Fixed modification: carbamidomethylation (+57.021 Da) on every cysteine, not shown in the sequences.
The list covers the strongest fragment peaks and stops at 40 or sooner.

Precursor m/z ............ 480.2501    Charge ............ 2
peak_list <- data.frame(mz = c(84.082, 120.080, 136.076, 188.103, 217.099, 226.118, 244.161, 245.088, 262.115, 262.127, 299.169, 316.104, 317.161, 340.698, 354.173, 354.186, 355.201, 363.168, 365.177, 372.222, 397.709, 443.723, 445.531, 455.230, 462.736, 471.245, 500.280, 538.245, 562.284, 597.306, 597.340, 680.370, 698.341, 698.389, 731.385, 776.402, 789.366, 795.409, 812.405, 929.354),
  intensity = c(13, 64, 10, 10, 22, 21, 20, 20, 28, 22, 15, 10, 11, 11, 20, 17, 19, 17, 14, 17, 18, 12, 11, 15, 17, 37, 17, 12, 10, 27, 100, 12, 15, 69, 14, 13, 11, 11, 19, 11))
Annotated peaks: 120.08 -> F immonium | 226.12 -> int PQ | 244.16 -> y2 | 245.09 -> b2-NH3 | 262.12 -> b2 | 299.17 -> y5++ | 354.17 -> int PQQ | 355.20 -> y3-NH3 | 363.17 -> b3 | 372.22 -> y3 | 397.71 -> y7-H2O++ | 471.25 -> p-H2O++ | 500.28 -> y4 | 597.34 -> y5 | 680.37 -> y6-H2O | 698.39 -> y6 | 795.41 -> y7-NH3 | 812.41 -> y7
Matches:
* FNTPQQPK | near certain
Elemental formula: C43H66N12O13
Calculated monoisotopic mass: 958.4872 Da
Mass error: -1.6 ppm
Share of listed intensity explained: 63%
Cleavages seen: 6 of 7
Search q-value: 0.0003
Observed mass: 958.486 Da

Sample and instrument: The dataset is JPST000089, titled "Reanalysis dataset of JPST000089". The sample analysed here came from Homo sapiens. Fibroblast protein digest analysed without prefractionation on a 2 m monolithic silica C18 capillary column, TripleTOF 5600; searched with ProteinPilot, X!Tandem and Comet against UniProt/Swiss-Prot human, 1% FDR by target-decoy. Recorded for this sample: strain: TIG-120; material: dermal fibroblast cells. The proteins had been digested by trypsin. Spectrometer: TripleTOF 5600.